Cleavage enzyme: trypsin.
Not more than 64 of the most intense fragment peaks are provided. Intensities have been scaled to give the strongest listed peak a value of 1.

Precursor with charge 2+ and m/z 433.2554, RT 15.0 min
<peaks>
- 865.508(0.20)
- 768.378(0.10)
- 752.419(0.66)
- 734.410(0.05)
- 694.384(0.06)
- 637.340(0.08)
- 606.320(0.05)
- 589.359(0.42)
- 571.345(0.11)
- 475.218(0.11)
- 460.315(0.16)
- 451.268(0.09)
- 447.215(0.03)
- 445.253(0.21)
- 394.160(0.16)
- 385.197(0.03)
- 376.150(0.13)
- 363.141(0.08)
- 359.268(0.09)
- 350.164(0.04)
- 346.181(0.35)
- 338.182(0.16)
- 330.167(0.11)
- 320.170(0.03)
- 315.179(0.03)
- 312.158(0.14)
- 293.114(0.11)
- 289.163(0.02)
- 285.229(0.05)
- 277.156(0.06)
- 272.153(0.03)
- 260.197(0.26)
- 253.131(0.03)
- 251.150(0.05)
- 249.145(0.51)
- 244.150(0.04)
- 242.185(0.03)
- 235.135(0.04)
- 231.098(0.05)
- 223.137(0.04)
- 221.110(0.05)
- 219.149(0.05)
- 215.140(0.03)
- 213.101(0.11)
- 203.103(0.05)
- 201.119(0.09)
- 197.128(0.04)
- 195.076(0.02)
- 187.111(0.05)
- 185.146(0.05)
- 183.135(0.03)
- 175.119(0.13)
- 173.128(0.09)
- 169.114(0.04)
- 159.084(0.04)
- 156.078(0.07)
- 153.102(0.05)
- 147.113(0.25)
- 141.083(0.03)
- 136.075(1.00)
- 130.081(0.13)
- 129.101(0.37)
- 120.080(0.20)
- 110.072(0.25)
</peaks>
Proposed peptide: IYETVLK
Assignment confidence: high
Molecular formula: C41H68N8O12; Calculated monoisotopic mass: 864.4957 Da; Precursor error: +0.7 ppm; Matched intensity: 51%; Neutral mass: 864.496 Da; Stretches of unproven order: none
Assignments: {"147.113": "y1", "260.197": "y2", "359.268": "y3", "460.315": "y4", "589.359": "y5", "752.419": "y6", "277.156": "b2", "606.320": "b5", "129.101": "y1-H2O", "571.345": "y5-H2O", "734.410": "y6-H2O", "865.508": "precursor", "312.158": "ETV-H2O internal", "330.167": "ETV internal", "376.150": "YET-H2O internal", "394.160": "YET internal", "136.075": "Y immonium"}